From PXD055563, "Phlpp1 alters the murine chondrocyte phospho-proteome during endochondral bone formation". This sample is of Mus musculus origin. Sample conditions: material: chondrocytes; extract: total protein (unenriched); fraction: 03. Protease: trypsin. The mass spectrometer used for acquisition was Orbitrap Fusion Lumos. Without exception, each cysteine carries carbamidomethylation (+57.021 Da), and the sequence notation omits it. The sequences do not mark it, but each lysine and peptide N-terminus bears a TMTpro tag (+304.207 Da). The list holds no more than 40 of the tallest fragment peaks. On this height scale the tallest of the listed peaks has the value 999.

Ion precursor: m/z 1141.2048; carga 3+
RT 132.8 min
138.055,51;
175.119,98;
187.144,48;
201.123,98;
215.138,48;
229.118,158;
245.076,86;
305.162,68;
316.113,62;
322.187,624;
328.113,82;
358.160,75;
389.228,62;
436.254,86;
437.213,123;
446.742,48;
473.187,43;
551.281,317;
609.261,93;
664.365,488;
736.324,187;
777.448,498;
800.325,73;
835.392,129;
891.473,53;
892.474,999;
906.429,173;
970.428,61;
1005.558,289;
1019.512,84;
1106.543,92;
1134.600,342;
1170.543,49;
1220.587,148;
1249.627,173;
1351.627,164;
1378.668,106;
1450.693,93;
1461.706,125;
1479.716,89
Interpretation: MDLIDLEDETIDAEVMNSLAVTM(ox)DDFR
Assignment confidence: very strong, 99%
Alternative assignments: none
Modified residues: oxidation on M23; Molecular formula: C138[13C]7H234N32[15N]2O54S3; Calculated mass: 3420.5947 Da; Matched intensity: 94%; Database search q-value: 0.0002; Protein match: Transitional endoplasmic reticulum ATPase (Vcp, Q01853); Protein positions: 427-453
Peak annotations: 175.12 -> y1, 187.14 -> internal-TI-28, 201.12 -> internal-SL, 215.14 -> internal-TI, 229.12 -> internal-DL, 245.08 -> internal-ED, 305.16 -> y2-17, 316.11 -> internal-DAE, 322.19 -> y2, 358.16 -> internal-DLE, 436.25 -> b1, 437.21 -> y3, 473.19 -> internal-DLED, 551.28 -> b2, 664.37 -> b3, 736.32 -> y6-64, 777.45 -> b4, 800.33 -> y6, 835.39 -> y7-64, 892.47 -> b5, 906.43 -> y8-64, 970.43 -> y8, 1005.56 -> b6, 1019.51 -> y9-64, 1106.54 -> y10-64, 1134.60 -> b7, 1170.54 -> y10, 1220.59 -> y11-64, 1249.63 -> b8, 1351.63 -> y12-64, 1378.67 -> b9, 1450.69 -> y13-64, 1461.71 -> b10-18, 1479.72 -> b10